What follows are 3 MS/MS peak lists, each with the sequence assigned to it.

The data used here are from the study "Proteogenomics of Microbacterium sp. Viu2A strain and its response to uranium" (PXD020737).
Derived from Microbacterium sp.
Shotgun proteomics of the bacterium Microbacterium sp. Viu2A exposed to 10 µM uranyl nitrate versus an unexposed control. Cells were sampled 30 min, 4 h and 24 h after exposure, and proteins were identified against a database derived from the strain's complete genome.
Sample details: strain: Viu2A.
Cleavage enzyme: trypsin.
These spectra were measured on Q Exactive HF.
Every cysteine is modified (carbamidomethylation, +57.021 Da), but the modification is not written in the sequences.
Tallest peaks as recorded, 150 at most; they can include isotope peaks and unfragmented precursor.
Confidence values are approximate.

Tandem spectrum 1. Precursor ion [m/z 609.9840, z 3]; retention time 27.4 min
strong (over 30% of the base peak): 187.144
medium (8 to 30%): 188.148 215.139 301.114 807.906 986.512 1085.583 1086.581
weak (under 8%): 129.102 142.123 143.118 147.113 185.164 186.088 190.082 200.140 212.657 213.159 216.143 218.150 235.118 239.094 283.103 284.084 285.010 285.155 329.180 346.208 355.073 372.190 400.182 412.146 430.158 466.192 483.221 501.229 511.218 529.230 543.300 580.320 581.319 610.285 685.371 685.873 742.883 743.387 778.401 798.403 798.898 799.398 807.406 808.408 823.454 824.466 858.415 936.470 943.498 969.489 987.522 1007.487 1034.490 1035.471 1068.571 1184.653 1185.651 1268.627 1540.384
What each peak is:
- 129.102: y1-18
- 147.113: y1
- 186.088: int(GQ)
- 187.144: a2
- 188.148: a2 isotope
- 200.140: y2-18
- 215.139: b2
- 216.143: b2 isotope
- 218.150: y2
- 235.118: int(PH)
- 285.155: int(GQV)
- 301.114: int(N[Deamidated]GQ)
- 329.180: y3-17
- 346.208: y3
- 400.182: int(N[Deamidated]GQV)
- 430.158: int(EN[Deamidated]GQ)
- 543.300: y9^2+
- 580.320: y5
- 581.319: y5 isotope
- 685.371: y12^2+
- 685.873: y12^2+ isotope
- 742.883: y13^2+
- 798.403: y14-18^2+
- 798.898: y14-17^2+
- 799.398: y14-17^2+ isotope
- 807.406: y14^2+
- 807.906: y14^2+ isotope
- 808.408: y14^2+ 2nd isotope
- 823.454: y7
- 969.489: y8-17
- 986.512: y8
- 987.522: y8 isotope
- 1085.583: y9
- 1086.581: y9 isotope
- 1184.653: y10
- 1185.651: y10 isotope
First choice: TIEN[Deamidated]GQVVYSRPHQAK
Posterior probability: 0.98
Chemical formula: C79H126N24O26; Monoisotopic mass: 1826.9275 Da; Bonds covered: 11 of 15; Order taken from the database: T1-I2, G5-Q6, S10-R11, P12-H13

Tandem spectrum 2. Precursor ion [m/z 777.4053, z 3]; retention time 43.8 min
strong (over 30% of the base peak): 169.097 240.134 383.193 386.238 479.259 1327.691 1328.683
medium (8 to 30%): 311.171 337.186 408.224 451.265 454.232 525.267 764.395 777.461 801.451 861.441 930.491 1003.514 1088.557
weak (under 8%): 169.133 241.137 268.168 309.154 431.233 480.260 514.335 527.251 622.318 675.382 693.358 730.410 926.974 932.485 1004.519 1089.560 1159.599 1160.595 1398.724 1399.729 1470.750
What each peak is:
- 169.097: b2
- 240.134: b3
- 241.137: b3 isotope
- 311.171: int(AAPA)
- 337.186: b4
- 383.193: int(PVAD)
- 386.238: y4
- 408.224: b5
- 451.265: a6
- 454.232: int(PVADA)
- 479.259: b6
- 480.260: b6 isotope
- 514.335: y5
- 525.267: int(PVADAA)
- 675.382: b8
- 730.410: y7
- 801.451: y8
- 861.441: b10
- 930.491: y9
- 932.485: b11
- 1003.514: b12
- 1004.519: b12 isotope
- 1088.557: y11
- 1089.560: y11 isotope
- 1159.599: y12
- 1160.595: y12 isotope
- 1327.691: y14
- 1328.683: y14 isotope
- 1398.724: y15
- 1399.729: y15 isotope
First choice: PAAPAAPVADAAPAASAEASEKPAAK
Posterior probability: 0.99
Chemical formula: C101H164N28O35; Monoisotopic mass: 2329.1914 Da; Bonds covered: 16 of 25; Order taken from the database: P1-A2, P7-V8, A9-D10, P13-A14, S16-A17, S20-E21, P23-K26

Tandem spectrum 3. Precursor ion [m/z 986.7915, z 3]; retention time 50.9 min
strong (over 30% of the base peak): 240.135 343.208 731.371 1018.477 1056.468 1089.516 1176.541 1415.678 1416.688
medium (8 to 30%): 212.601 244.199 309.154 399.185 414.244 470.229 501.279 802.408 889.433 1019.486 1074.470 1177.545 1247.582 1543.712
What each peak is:
- 240.135: int(APA)
- 343.208: y3
- 399.185: int(PTAE)
- 414.244: y4
- 501.279: y5
- 731.371: y7
- 802.408: y8
- 889.433: y9
- 1018.477: y10
- 1019.486: y10 isotope
- 1056.468: b10-18
- 1074.470: b10
- 1089.516: y11
- 1176.541: y12
- 1177.545: y12 isotope
- 1247.582: y13
- 1415.678: y15
- 1416.688: y15 isotope
- 1543.712: b15
First choice: LSETQNDQSAPTAEAPAASAESATESAPAR
Posterior probability: 0.90
Chemical formula: C119H192N36O52; Monoisotopic mass: 2957.3486 Da; Bonds covered: 12 of 29; Order taken from the database: L1-A10, P11-A15, P16-A17, T24-E25, P28-R30